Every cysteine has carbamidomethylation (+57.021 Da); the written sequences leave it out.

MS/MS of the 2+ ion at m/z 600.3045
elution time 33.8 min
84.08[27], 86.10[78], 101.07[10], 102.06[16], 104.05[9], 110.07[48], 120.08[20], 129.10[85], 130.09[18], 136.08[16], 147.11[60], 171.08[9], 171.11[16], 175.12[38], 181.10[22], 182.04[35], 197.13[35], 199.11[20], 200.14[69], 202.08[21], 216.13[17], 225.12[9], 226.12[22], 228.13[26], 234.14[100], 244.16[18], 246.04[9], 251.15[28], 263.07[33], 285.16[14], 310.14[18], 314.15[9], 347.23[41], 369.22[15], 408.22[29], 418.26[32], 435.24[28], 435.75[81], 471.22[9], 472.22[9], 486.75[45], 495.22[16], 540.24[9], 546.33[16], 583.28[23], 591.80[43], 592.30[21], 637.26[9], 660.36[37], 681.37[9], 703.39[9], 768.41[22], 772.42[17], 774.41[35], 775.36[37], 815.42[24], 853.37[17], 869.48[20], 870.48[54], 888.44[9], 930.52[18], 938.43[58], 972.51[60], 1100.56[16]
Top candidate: [Gln->pyro-Glu]-QLSNNNQALSK - 99%
Formula: C49H82N16O19
Precursor mass error: +0.2 ppm
Share of listed intensity explained: 38%
Source protein: Inactive histone-lysine N-methyltransferase 2E (KMT2E, Q8IZD2)
Location: 1403-1413
Organism: Homo sapiens
Precursor neutral mass: 1198.594 Da
Residues the ladder does not order: Q1-L2
Ions assigned: 84.08 (immonium K-NH3), 86.10 (immonium L/I), 101.07 (immonium Q), 129.10 (y1-H2O+), 130.09 (y1-NH3+), 147.11 (y1+), 197.13 (a2+), 216.13 (y2-H2O+), 225.12 (b2+), 234.14 (y2+), 314.15 (int. NQA), 347.23 (y3+), 418.26 (y4+), 540.24 (b5+), 546.33 (y5+), 591.80 (parent-NH3++), 637.26 (b6-NH3+), 660.36 (y6+), 774.41 (y7+), 853.37 (b8+), 888.44 (y8+)

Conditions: The sample is from Homo sapiens. Conditions of this sample: strain: U2OS; treatment: hydroxyurea; time: 24 h; extract: His10-SUMO-2 conjugate purification (denaturing). Proteins were digested with trypsin. Peptide fragmentation: HCD.